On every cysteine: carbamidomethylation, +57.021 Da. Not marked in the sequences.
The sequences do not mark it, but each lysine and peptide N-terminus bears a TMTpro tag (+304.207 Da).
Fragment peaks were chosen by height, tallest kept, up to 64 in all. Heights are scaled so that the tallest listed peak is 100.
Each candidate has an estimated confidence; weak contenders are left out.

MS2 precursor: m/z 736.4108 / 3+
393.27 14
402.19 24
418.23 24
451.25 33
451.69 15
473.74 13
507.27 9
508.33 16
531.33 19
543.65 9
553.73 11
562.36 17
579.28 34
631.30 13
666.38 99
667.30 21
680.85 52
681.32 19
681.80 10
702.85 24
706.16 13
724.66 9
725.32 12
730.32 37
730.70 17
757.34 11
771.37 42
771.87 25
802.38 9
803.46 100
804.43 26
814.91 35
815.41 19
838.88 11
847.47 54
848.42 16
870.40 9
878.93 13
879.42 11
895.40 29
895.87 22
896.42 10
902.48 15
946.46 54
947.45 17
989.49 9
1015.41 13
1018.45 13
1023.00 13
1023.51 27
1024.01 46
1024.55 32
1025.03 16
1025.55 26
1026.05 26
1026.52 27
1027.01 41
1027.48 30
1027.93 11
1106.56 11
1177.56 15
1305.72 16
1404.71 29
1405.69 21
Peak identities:
  451.25 y1
  579.28 y2
  666.38 y3
  803.46 y4
  402.19 y4^2
  902.48 y5
  451.69 y5^2
  631.30 y8^2
  680.85 y9^2
  838.88 y12^2
  895.40 y13^2
  418.23 b1
  531.33 b2
  847.47 b5
  946.46 b6
  1106.56 b7
  553.73 b7^2
  1177.56 b8
  1305.72 b9
  1404.71 b10
  702.85 b10^2
  771.37 b11^2
  814.91 b12^2
  878.93 b13^2
  730.32 precursor-18^3
  667.30 y3 isotope
  804.43 y4 isotope
  848.42 b5 isotope
  947.45 b6 isotope
  1405.69 b10 isotope
Candidates, best first:
  IISNDVCAQVHSQK	99%
Modified residues: only the fixed ones
Calculated monoisotopic mass: 2206.2025 Da
Matched intensity: 60%
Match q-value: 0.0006
Measured neutral mass: 2206.211 Da
Termini: one end was not made by the enzyme
Residues the ladder does not order: S3-D5

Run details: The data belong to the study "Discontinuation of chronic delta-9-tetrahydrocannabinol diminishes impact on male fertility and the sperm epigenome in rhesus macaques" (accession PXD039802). The sample was taken from Macaca mulatta. The sample: run type: fraction series; material: seminal fluid; mixed conditions: pre-THC, moderate THC, heavy THC and post-discontinuation samples plus pooled reference. The peptides come from proteins digested with trypsin. Source instrument: Orbitrap Fusion. Fragment masses are of low resolution, good to about 0.5 m/z.